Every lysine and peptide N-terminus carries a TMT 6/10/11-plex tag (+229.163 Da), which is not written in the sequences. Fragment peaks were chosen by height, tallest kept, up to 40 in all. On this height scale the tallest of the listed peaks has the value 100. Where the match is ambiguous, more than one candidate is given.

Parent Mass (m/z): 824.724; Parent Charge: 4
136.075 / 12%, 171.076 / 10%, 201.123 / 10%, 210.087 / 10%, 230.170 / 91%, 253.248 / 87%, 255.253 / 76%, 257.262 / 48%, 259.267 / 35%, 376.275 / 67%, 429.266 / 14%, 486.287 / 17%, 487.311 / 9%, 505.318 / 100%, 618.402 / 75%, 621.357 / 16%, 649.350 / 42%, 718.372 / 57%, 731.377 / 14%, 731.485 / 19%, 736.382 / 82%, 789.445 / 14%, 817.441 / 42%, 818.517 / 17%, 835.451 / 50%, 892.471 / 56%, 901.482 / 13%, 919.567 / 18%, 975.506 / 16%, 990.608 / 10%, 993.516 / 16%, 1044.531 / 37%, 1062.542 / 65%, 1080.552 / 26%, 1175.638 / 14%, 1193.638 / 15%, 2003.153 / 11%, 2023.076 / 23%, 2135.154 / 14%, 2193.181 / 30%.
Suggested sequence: AQGYSVGTSLVEEDKLGLATSLIEK (firm)
PTMs: only the fixed ones
Elemental formula: C138[13C]12H250N31[15N]3O47
Explained intensity: 73%
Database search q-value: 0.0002
Observed mass: 3294.867 Da
Matched peaks: 505.318: y2, 230.170: cleaved tag, 736.382: b5, 618.402: y3, 376.275: y1, 1062.542: b9-H2O, 718.372: b5-H2O, 892.471: b7, 835.451: b6, 817.441: b6-H2O, 649.350: b4, 2193.181: b17, 1080.552: b9, 2023.076: b15, 731.485: y4, 919.567: y6, 486.287: b3, 818.517: y5, 993.516: b8, 975.506: b8-H2O, 621.357: a4, 1193.638: b10, 429.266: b2, 731.377: internal EEDK, 136.075: Imm-Y, 990.608: y7, 201.123: internal SL, 487.311: y2-H2O

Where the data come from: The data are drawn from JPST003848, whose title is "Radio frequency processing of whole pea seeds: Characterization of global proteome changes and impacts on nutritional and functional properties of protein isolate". Source species: Lathyrus oleraceus subsp. oleraceus. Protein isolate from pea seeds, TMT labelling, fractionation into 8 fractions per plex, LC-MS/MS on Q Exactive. Recorded for this sample: material: seed protein isolate. The peptides come from proteins digested with trypsin. Measured on Q Exactive.